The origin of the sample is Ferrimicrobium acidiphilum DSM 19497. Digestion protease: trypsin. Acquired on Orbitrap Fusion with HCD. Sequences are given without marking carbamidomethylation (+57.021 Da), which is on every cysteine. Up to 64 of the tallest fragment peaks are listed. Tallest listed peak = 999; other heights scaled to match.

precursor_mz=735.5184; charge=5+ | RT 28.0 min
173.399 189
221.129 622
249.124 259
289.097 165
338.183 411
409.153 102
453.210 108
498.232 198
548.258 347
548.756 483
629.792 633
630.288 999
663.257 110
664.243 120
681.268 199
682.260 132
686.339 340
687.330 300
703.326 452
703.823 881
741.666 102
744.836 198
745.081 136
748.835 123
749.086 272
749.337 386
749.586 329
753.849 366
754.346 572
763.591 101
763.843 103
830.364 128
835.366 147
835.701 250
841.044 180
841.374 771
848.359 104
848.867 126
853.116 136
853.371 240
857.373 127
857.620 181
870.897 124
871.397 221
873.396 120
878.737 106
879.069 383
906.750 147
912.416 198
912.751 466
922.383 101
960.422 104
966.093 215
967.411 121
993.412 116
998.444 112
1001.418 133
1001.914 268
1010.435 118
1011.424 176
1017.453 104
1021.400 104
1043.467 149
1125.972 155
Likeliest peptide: TFCQSGPCTINNAHNTESFTFYTGNHPHN[+0.9840]YR - very likely, 90%; TFCQSGPCTINNAHNTESFTFYTGN[+0.9840]HPHNYR - long shot, 5%
Localization is not certain.
Mods: deamidation on N29; Elemental formula: C158H221N47O52S2; Monoisotopic mass: 3672.5535 Da; Mass error: +0.6 ppm; Matched intensity: 56%; Backbone bonds with an ion: 20 of 30; Species: Ferrimicrobium acidiphilum
What each peak is, assuming the first:
173.399 189 ?
221.129 622 a2+
249.124 259 b2+
289.097 165 int CQ
338.183 411 y2+
409.153 102 b3+
453.210 108 y3+
498.232 198 y8++
548.258 347 ?
548.756 483 y9++
629.792 633 ?
630.288 999 y10++
663.257 110 b6-H2O+
664.243 120 b6-NH3+
681.268 199 b6+
682.260 132 ?
686.339 340 ?
687.330 300 y5+
703.326 452 ?
703.823 881 y11++
741.666 102 y18+++
744.836 198 ?
745.081 136 ?
748.835 123 ?
749.086 272 ?
749.337 386 ?
749.586 329 ?
753.849 366 ?
754.346 572 y12++
763.591 101 ?
763.843 103 ?
830.364 128 ?
835.366 147 ?
835.701 250 ?
841.044 180 ?
841.374 771 y21+++
848.359 104 ?
848.867 126 ?
853.116 136 ?
853.371 240 ?
857.373 127 ?
857.620 181 ?
870.897 124 ?
871.397 221 y14++
873.396 120 ?
878.737 106 ?
879.069 383 y22+++
906.750 147 ?
912.416 198 ?
912.751 466 y23+++
922.383 101 ?
960.422 104 ?
966.093 215 y24+++
967.411 121 ?
993.412 116 ?
998.444 112 y25+++
1001.418 133 b18-H2O++
1001.914 268 b18-NH3++
1010.435 118 b18++
1011.424 176 ?
1017.453 104 y26+++
1021.400 104 b9-H2O+
1043.467 149 y17++
1125.972 155 b20-NH3++